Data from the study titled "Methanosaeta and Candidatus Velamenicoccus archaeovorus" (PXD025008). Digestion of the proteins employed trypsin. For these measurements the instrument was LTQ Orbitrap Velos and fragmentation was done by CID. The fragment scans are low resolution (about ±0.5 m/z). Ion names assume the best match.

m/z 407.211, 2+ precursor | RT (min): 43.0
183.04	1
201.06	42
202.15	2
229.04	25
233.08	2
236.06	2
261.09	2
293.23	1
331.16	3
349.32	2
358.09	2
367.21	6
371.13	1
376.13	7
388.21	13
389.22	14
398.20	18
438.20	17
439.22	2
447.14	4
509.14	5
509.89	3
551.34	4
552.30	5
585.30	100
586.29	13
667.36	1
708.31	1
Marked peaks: 367.21 (y(3)), 438.20 (y(4)), 585.30 (y(5)), 229.04 (b(2)), 376.13 (b(3)), 447.14 (b(4)), 358.09 (b(3)-H2O), 201.06 (a(2)), 398.20 (precursor-H2O^2), 439.22 (y(4) iso1), 586.29 (y(5) iso1)
Putative peptide: DLFAGYK
Certainty: high
Monoisotopic mass: 812.4069 Da | Explained intensity: 79% | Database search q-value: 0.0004 | Precursor neutral mass: 812.407 Da | Residues whose order the peaks leave open: D1-L2, G5-K7